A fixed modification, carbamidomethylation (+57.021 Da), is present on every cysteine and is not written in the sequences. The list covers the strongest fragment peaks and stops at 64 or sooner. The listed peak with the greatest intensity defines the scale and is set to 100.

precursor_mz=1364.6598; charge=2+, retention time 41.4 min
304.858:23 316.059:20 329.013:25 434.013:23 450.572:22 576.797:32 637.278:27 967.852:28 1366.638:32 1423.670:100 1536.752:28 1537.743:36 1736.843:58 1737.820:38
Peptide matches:
  LAEIYDTSVAELGGVM[Oxidation]SEDLTEELK (prob. 0.60)
Fragment annotation:
- 1366.638: y12
- 1423.670: y13
- 1536.752: y14
- 1537.743: y14 M+1
- 1736.843: y16

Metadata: This one is from Ferrimicrobium acidiphilum DSM 19497. Sample details: strain: DSM 19497; material: cells. Digestion was done with trypsin. Measured on Orbitrap Fusion (HCD).